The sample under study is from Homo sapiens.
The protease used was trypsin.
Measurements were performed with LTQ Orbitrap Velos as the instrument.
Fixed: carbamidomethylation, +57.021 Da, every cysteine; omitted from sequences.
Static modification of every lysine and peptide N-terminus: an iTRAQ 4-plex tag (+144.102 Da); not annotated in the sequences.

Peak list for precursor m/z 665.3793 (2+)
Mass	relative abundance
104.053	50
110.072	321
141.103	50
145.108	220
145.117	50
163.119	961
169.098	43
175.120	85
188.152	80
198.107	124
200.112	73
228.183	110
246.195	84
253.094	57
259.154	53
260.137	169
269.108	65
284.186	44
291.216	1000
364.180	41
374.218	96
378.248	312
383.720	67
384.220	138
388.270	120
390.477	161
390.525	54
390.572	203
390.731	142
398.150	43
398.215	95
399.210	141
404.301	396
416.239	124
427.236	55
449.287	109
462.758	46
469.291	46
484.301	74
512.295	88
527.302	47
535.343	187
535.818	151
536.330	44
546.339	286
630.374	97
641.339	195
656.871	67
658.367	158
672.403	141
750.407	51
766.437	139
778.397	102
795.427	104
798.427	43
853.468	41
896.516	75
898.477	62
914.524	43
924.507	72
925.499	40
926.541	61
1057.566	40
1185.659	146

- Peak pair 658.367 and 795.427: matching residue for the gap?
  Peak-to-peak difference 137.060; matches histidine (H), residue mass 137.059.

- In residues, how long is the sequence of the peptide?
  The peptide is 8 residues long.

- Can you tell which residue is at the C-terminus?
  K, lysine.

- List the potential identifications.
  {"DRLEHMLK": "99%"}

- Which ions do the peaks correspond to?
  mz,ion
104.053,imm(M)
110.072,imm(H)
145.108,cleaved tag
260.137,b1
269.108,internal-HM
291.216,y1
398.150,internal-EHM
398.215,b5++
399.210,b2-NH3
404.301,y2
416.239,b2
512.295,b3-NH3
527.302,y7-NH3++
535.343,y3
535.818,y7++
536.330,y7++ isotope
630.374,a4
641.339,b4-NH3
656.871,precursor-NH3++
658.367,b4
672.403,y4
778.397,b5-NH3
795.427,b5
896.516,y6-H2O
914.524,y6

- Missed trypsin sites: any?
  missed=1; after R2.

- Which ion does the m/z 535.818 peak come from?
  The peak at m/z 535.818 belongs to y7++, i.e. the last 7 residues (RLEHMLK), charge 2+.

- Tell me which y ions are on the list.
  y1, y2, y3, y4, y6 and y7.

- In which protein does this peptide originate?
  Asparaginyl-tRNA synthetase (NARS2, Q96I59), residues 308 to 315.